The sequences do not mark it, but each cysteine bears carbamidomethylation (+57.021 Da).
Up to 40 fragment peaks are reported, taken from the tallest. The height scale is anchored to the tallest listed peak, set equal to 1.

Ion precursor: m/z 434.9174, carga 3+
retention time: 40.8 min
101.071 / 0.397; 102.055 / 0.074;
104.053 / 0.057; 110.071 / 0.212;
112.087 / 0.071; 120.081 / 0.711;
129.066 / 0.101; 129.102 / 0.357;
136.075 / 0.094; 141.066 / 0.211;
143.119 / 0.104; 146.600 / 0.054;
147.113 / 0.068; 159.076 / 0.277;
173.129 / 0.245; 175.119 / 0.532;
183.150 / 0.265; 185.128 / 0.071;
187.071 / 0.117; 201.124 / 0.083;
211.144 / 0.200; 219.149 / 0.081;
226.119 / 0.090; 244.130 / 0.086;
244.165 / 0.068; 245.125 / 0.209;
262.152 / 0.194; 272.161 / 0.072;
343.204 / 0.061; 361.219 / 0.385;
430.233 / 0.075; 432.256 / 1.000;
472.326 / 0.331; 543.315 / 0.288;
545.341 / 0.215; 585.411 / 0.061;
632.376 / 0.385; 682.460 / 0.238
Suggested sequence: DKVSLQSLAVSR (almost certain)
PTMs: none | Precursor mass error: +0.0 ppm | Matched intensity: 55% | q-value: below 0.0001
Labelled peaks:
- immonium Q, 101.071
- immonium R-NH3, 112.087
- internal SL-CO, 173.129
- y1, 175.119
- internal LA, 185.128
- internal SL, 201.124
- b2-H2O, 226.119
- b2, 244.130
- y2-NH3, 245.125
- y2, 262.152
- b5++, 272.161
- b3, 343.204
- y3, 361.219
- b4, 430.233
- y4, 432.256
- b5, 543.315
- y5, 545.341
- y6, 632.376

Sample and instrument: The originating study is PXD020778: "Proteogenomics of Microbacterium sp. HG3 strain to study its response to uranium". organism=Microbacterium sp. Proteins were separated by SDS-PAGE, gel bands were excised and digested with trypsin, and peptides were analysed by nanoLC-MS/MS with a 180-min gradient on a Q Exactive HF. The sample: strain: HG3. enzyme=trypsin. Which instrument? Q Exactive HF.